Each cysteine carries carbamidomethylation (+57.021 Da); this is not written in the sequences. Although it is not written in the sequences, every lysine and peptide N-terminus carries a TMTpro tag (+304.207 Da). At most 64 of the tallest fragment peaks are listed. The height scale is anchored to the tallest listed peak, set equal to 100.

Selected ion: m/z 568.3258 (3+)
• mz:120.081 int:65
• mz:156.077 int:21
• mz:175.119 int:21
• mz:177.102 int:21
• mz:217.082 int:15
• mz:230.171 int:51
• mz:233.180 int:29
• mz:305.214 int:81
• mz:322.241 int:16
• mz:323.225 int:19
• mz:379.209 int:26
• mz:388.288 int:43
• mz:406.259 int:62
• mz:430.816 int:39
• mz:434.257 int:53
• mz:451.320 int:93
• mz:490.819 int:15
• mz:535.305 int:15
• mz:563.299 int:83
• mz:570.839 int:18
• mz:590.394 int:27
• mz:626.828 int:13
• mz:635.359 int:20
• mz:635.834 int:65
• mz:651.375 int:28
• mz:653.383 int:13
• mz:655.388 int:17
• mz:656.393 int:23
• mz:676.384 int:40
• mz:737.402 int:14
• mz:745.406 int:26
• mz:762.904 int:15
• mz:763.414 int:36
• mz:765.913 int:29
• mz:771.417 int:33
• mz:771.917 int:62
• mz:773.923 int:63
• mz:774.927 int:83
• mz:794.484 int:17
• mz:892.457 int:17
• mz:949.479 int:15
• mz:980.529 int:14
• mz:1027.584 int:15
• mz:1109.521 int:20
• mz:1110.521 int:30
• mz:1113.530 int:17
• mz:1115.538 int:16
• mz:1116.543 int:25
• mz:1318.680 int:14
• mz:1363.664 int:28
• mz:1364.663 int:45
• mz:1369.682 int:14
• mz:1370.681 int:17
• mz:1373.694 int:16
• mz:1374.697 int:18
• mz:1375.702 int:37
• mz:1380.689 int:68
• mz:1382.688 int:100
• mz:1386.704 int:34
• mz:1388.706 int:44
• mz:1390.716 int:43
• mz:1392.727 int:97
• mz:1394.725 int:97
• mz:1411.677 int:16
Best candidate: EELSEGFRK
Match probability: 0.99
Next best: none found
Formula: C63[13C]14H125N15[15N]4O23; Intensity explained: 31%; Cleavages seen: 7 of 8; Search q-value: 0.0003; Protein: Trimeric intracellular cation channel type A (Tmem38a, A6ZIQ8); Residues: 282-290; Protein's organism: Rattus norvegicus; Neutral mass: 1701.956 Da; Residues whose order the peaks leave open: F7-R8
Ion assignments:
m/z 451.320: y1
m/z 406.259: y4++
m/z 1027.584: y6
m/z 570.839: y7++
m/z 635.359: y8++
m/z 434.257: b1
m/z 563.299: b2
m/z 676.384: b3
m/z 763.414: b4
m/z 892.457: b5
m/z 949.479: b6
m/z 626.828: b8++
m/z 590.394: y2-NH3
m/z 794.484: y4-NH3
m/z 745.406: b4-H2O
m/z 535.305: a2
m/z 120.081: F immonium
m/z 305.214: cleaved tag

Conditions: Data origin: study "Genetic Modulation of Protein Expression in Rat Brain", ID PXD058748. Sample from Rattus norvegicus. Experimental condition: material: whole brain. enzyme=trypsin. The fragmentation method was HCD, and the measurements were made on Orbitrap Fusion.